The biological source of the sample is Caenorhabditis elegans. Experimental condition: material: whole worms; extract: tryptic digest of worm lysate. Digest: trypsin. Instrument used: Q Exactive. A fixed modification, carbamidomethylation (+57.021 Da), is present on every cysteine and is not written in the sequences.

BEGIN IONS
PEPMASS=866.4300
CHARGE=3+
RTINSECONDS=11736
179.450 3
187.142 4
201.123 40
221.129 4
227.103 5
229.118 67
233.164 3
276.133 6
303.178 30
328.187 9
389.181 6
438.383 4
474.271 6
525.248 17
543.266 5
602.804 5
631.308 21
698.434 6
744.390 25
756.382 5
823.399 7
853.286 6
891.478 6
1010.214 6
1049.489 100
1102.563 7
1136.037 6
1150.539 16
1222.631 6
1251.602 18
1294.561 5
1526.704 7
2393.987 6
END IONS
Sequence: DLVPGSFIEIFQTTPEYELDQR - 0.90
Explained intensity: 71%
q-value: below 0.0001
Taxon: Caenorhabditis elegans
Neutral mass: 2596.268 Da
Order not shown by the fragments: D1-L2, P4-I10, F11-T13, P15-E16, Y17-D20, Q21-R22
Peak labels: 201.123 is a(2); 227.103 is internal PE; 229.118 is b(2); 276.133 is internal FQ; 303.178 is y(2); 328.187 is b(3); 389.181 is internal PGSF; 525.248 is y(8)++; 631.308 is internal PGSFIE; 823.399 is y(6); 1049.489 is y(8); 1150.539 is y(9); 1526.704 is y(12)